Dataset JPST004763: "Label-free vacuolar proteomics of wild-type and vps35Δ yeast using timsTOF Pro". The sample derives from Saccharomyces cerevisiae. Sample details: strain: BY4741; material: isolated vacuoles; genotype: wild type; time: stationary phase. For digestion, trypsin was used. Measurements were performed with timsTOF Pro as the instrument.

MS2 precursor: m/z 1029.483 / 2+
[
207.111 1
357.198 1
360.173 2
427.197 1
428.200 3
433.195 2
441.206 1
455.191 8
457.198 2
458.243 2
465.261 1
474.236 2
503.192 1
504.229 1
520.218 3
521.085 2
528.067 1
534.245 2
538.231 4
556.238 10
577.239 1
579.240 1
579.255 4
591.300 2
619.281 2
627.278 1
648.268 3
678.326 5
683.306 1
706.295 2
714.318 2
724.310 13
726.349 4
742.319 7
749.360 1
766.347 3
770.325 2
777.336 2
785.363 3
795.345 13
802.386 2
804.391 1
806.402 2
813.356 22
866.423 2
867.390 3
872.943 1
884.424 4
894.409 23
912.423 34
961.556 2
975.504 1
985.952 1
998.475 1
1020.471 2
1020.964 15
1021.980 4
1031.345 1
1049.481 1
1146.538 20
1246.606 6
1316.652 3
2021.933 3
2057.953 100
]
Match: SFGYTWAVPNENTQNTTK (confidence 0.99)
Mods: none | Monoisotopic mass: 2056.9490 Da | Share of listed intensity explained: 77% | Bond coverage: 7 of 17 | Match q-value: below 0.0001 | From protein: Uncharacterized membrane protein YDL180W (YDL180W, Q12301) | Location: 307-324 | Neutral mass: 2056.951 Da
Explained peaks: 2057.953 [parent]; 912.423 [b_8]; 894.409 [b_8-H2O]; 813.356 [b_7]; 1146.538 [y_10]; 1020.964 [parent-NH3 2+]; 724.310 [b_6-H2O]; 795.345 [b_7-H2O]; 556.238 [b_5]; 455.191 [b_4]; 742.319 [b_6]; 538.231 [b_5-H2O]; 884.424 [a_8]; 1316.652 [y_12]; 785.363 [a_7]; 714.318 [a_6]; 802.386 [y_14 2+]; 1020.471 [parent-H2O 2+]; 806.402 [y_7]; 427.197 [a_4]; 207.111 [a_2]; 1049.481 [y_9]